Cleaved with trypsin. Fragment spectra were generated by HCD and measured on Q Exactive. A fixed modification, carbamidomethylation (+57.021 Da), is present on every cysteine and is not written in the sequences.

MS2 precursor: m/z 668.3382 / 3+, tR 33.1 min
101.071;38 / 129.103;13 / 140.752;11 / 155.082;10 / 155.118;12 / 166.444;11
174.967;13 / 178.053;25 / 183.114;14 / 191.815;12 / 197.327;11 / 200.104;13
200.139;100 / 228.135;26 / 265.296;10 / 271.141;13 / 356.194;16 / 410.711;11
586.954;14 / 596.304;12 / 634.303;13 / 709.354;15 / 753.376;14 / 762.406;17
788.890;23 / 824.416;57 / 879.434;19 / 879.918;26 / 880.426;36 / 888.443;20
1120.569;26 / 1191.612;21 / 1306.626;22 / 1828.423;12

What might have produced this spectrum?
NLQAAAQDAGSTIKEDKDK
Estimated probability: 0.99

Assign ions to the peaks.
200.139 -> a2 | 824.416 -> y16^2+ | 101.071 -> imm(Q) | 880.426 -> y17-17^2+ iso1 | 879.918 -> y17-17^2+ | 1120.569 -> y10 | 228.135 -> b2 | 788.890 -> y15^2+ | 1306.626 -> y12 | 1191.612 -> y11 | 888.443 -> y17^2+ | 879.434 -> y17-18^2+ | 762.406 -> y6 | 356.194 -> b3 | 709.354 -> y13-17^2+ | 753.376 -> y14^2+ | 129.103 -> y1-18 | 200.104 -> internal QA | 634.303 -> y5 | 271.141 -> internal QAA | 596.304 -> y11^2+

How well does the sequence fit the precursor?
The mass error is -2.0 ppm, as the calculated m/z is 668.3395.

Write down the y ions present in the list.
y5, y6, y10, y11, y12, y14, y15, y16 and y17.

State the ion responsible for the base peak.
Ion: a2. m/z: 200.139. Corresponds to the first 2 residues (NL), charge 1+, minus CO.